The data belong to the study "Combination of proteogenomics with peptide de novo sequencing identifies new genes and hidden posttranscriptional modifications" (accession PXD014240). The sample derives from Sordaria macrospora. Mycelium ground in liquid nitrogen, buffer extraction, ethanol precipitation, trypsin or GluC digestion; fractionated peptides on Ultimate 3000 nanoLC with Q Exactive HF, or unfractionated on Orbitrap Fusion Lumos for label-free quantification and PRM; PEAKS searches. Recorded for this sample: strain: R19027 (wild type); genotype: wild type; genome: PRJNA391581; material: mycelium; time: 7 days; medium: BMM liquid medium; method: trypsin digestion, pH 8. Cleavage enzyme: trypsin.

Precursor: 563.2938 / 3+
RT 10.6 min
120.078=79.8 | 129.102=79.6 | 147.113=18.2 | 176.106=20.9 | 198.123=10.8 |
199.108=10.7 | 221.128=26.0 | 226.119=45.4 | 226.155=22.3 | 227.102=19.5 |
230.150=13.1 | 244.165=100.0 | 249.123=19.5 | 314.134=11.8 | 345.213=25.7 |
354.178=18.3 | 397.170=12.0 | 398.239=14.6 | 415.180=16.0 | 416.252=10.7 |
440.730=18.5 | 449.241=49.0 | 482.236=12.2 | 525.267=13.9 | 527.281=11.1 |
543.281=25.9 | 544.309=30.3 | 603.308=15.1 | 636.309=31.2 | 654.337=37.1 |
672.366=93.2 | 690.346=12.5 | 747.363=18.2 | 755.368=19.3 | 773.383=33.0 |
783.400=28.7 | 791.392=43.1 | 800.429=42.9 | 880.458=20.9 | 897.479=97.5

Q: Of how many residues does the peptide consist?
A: 15 residues.

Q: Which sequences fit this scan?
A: FTKPESTPQQQATPK (99%)

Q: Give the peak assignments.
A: y1-H2O 129.102; y1 147.113; int(PQ-CO) 198.123; int(TP) 199.108; a2 221.128; int(PQ) 226.119; y2-H2O 226.155; int(PE) 227.102; int(TK) 230.150; y2 244.165; b2 249.123; int(PES) 314.134; y3 345.213; int(PQQ) 354.178; y4-H2O 398.239; int(PEST) 415.180; y4 416.252; y8-NH3^2 440.730; y8^2 449.241; int(PQQQ) 482.236; y5-NH3 527.281; y10^2 543.281; y5 544.309; b5 603.308; y6 672.366; b6 690.346; b7-H2O 773.383; y7-NH3 783.400; b7 791.392; y7 800.429; y8-NH3 880.458; y8 897.479

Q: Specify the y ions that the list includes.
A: y1, y2, y3, y4, y5, y6, y7, y8 and y10.

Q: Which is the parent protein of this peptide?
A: Mitochondrial import inner membrane translocase subunit TIM50 (SMACR_00507, A0A8S9A2R7), residues 47 to 61.

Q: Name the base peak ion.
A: Ion y2 is the peak at m/z 244.165: the last 2 residues (PK), charge 1+.

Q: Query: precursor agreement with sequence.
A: The deviation from the calculated m/z of 563.2932 is +1.1 ppm.